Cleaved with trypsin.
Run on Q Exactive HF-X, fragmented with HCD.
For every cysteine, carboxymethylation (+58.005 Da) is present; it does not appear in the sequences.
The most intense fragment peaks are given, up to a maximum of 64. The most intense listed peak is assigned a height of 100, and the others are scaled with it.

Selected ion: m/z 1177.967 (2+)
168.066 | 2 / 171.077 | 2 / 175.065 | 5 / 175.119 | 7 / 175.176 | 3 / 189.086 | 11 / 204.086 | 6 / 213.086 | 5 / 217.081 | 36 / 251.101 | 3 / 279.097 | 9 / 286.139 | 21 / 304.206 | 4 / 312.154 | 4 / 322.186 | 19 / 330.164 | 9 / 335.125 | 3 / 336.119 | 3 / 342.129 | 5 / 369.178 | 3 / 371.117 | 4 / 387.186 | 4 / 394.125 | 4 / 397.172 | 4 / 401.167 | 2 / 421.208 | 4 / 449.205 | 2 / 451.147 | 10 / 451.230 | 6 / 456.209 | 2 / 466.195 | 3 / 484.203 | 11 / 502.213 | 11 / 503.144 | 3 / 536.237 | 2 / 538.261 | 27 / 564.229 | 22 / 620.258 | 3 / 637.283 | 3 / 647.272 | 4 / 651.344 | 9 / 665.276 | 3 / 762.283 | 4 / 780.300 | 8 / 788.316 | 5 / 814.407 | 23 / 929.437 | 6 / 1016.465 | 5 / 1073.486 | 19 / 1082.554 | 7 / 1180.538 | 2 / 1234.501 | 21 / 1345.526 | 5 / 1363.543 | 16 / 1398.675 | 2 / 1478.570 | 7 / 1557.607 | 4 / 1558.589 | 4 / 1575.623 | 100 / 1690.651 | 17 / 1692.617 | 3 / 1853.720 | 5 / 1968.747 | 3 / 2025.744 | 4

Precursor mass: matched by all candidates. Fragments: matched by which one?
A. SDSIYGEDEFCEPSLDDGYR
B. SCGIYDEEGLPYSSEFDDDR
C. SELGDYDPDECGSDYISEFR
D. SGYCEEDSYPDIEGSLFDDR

C, i.e. SELGDYDPDECGSDYISEFR.

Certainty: 0.99
Explained peaks:
175.119 → y1
189.086 → a2
213.086 → int DP
217.081 → b2
251.101 → int DY-CO
279.097 → int DY
286.139 → int LGD
312.154 → b3-H2O
322.186 → y2
330.164 → b3
336.119 → int GDY
342.129 → int PDE
369.178 → b4-H2O
387.186 → b4
394.125 → int DYD
449.205 → int LGDY
451.147 → int GDYD
451.230 → y3
484.203 → b5-H2O
502.213 → b5
503.144 → int PDEC
538.261 → y4
637.283 → a6
647.272 → b6-H2O
651.344 → y5
665.276 → b6
780.300 → b7
788.316 → y13++
814.407 → y6
929.437 → y7
1016.465 → y8
1073.486 → y9
1234.501 → y10
1345.526 → y11-H2O
1363.543 → y11
1478.570 → y12
1557.607 → y13-H2O
1558.589 → y13-NH3
1575.623 → y13
1690.651 → y14
1853.720 → y15
1968.747 → y16
2025.744 → y17